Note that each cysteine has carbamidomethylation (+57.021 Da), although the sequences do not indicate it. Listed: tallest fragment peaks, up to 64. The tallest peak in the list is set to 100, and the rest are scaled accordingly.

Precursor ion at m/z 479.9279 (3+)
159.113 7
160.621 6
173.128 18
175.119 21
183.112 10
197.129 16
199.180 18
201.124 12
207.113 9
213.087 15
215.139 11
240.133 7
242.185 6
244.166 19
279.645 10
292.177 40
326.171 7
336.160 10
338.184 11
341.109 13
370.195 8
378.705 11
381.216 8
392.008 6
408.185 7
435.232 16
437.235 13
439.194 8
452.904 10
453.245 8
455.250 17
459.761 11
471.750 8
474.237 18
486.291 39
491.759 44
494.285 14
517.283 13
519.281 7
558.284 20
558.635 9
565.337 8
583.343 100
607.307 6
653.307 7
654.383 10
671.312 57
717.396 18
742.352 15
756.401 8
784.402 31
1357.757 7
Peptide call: LSHAFDLAPPLEK
Reliability: secure
Mods: none | Precursor error: -3.1 ppm | Cleavages seen: 6 of 12 | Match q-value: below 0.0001
Annotated peaks:
159.113 7 ?
160.621 6 ?
173.128 18 a2
175.119 21 ?
183.112 10 b2-H2O
197.129 16 ?
199.180 18 ?
201.124 12 b2
207.113 9 ?
213.087 15 ?
215.139 11 ?
240.133 7 ?
242.185 6 ?
244.166 19 ?
279.645 10 ?
292.177 40 y5++
326.171 7 ?
336.160 10 b6++
338.184 11 b3
341.109 13 ?
370.195 8 ?
378.705 11 ?
381.216 8 ?
392.008 6 ?
408.185 7 ?
435.232 16 ?
437.235 13 ?
439.194 8 ?
452.904 10 ?
453.245 8 ?
455.250 17 ?
459.761 11 ?
471.750 8 ?
474.237 18 ?
486.291 39 y4
491.759 44 ?
494.285 14 ?
517.283 13 ?
519.281 7 ?
558.284 20 ?
558.635 9 ?
565.337 8 y5-H2O
583.343 100 y5
607.307 6 ?
653.307 7 b6-H2O
654.383 10 y6
671.312 57 b6
717.396 18 ?
742.352 15 ?
756.401 8 a7
784.402 31 b7
1357.757 7 ?

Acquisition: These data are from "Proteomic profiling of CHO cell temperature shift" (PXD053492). The sample was taken from Cricetulus griseus. The study asks how lowering culture temperature changes the proteome of a monoclonal antibody-producing CHO-K1 cell line. Shake-flask cultures were grown at 37 °C, and after 48 h some flasks were shifted to 31 °C while the others stayed at 37 °C. Cells were sampled for label-free LC-MS/MS proteomics. Cells were lysed in RIPA buffer with sonication, then digested with trypsin by semi-automated SP3. Peptides were separated by nano C18 reversed-phase LC with a 150 min gradient and analysed by Orbitrap DDA (top 20 HCD) in positive mode. Sample details: strain: CHO-K1 (monoclonal antibody producing); material: cells; medium: SFM-II; treatment: 37 °C (no shift). Proteins were digested with trypsin. Fragmentation by HCD; spectra measured on Orbitrap Eclipse.